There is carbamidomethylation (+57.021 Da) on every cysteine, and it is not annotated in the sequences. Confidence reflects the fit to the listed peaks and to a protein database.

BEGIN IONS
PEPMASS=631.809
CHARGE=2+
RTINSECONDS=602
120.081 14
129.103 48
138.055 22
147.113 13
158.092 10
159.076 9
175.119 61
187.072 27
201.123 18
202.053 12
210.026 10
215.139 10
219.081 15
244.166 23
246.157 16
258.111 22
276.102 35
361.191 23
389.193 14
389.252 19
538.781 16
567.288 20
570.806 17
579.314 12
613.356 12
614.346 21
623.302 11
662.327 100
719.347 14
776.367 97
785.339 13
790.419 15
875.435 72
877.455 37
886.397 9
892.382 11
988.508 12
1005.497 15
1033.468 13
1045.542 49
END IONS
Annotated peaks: 175.119 y1 +R; 662.327 y6; 790.419 y7 +K; 877.455 y8 +S; 538.781 y10²⁺ +AQ; 187.072 b2 +DA; 258.111 b3 +A; 158.092 y1-NH3; 159.076 a2; 623.302 precursor-NH3²⁺; 120.081 imm F
Top candidate: DAAQSKPAFGDR
Chance of being right: 99%
Alternatives: none
Modified residues: none
Chemical formula: C53H83N17O19
Monoisotopic mass: 1261.6051 Da
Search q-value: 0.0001
Protein match: Delta-aminolevulinic acid dehydratase (alad, Q568L9)
Position in protein: 212-223
Taxon: Danio rerio
Neutral mass: 1261.603 Da
Order taken from the database: D1-A2, P7-D11

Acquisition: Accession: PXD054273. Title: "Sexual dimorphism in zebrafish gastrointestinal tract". The sample comes from Danio rerio. Sample details: material: gastrointestinal tract. The enzyme used for digestion was trypsin. Acquired on Q Exactive HF with HCD.